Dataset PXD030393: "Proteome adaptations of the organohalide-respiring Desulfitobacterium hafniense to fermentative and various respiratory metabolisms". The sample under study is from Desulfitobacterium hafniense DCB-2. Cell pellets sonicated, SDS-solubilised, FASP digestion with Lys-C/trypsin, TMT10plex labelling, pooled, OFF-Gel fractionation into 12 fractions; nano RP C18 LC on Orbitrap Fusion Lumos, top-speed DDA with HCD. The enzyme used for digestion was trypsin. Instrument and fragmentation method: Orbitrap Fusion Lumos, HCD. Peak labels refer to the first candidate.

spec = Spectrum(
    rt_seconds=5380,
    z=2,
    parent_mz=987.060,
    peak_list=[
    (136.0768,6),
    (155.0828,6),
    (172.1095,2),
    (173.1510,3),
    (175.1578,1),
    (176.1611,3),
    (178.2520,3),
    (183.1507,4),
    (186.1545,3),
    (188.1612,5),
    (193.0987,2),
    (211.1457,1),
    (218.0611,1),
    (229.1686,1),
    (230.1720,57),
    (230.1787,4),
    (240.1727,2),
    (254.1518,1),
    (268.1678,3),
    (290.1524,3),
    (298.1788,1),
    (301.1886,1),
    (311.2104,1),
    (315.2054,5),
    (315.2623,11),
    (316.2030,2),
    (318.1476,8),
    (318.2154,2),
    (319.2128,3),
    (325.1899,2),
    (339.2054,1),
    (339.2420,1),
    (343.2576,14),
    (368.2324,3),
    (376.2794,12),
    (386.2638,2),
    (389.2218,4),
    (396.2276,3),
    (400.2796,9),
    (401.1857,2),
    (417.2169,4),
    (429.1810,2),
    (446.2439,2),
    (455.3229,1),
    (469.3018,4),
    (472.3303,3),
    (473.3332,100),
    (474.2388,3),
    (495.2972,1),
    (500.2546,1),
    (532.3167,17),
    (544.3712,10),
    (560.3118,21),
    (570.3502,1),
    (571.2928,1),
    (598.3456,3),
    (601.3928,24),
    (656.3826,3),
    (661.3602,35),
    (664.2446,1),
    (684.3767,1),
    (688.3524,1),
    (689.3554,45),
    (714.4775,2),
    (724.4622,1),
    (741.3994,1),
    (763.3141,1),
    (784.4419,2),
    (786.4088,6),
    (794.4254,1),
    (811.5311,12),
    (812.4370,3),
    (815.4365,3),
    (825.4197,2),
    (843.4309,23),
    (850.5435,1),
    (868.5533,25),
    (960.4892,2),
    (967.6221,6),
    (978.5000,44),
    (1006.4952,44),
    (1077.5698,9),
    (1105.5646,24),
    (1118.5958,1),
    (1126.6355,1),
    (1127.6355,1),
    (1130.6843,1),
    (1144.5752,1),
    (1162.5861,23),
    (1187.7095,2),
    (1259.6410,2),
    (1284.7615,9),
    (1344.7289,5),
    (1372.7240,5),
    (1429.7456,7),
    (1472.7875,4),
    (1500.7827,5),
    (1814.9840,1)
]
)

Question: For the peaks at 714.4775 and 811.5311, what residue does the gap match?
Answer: Gap: 97.0536 | Match: proline (P) | Residue mass: 97.0528

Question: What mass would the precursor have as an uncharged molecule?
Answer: Evaluating 2 × (m/z − 1.00728) gives 1972.105 Da.

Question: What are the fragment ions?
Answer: 136.08: immonium Y, 155.08: internal PG, 183.15: internal PI-CO, 211.15: internal PI, 218.06: internal GC[Carbamidomethyl], 230.17: tag ion, 254.15: internal VGP, 268.17: internal GPI, 315.26: a1, 318.15: internal PGY, 325.19: internal GPIG, 339.21: internal PIGA, 343.26: b1, 376.28: y1, 400.28: b2, 417.22: internal PGYV, 455.32: y2-H2O, 473.33: y2, 474.24: internal PGYVG, 532.32: a3, 544.37: y3, 560.31: b3, 571.29: internal PGYVGP, 601.39: y4, 661.36: a4, 689.36: b4, 714.48: y5, 786.41: b5, 811.53: y6, 815.44: a6, 825.42: b6-H2O, 843.43: b6, 868.55: y7, 967.62: y8, 978.50: a7, 1006.50: b7, 1077.57: a8, 1105.56: b8, 1130.68: y9, 1144.58: b9-H2O, 1162.59: b9, 1187.71: y10, 1259.64: b10, 1284.76: y11, 1344.73: a11, 1372.72: b11, 1429.75: b12, 1472.79: a13, 1500.78: b13

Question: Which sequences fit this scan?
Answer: [TMT6plex]-LGC[Carbamidomethyl]EPGYVGPIGAPK[TMT6plex]
Posterior probability: 0.99

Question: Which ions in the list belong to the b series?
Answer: b1, b2, b3, b4, b5, b6, b7, b8, b9, b10, b11, b12 and b13.

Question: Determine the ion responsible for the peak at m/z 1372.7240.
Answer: The identity of the m/z 1372.7240 peak is b11: the first 11 residues (LGCEPGYVGPI), charge 1+.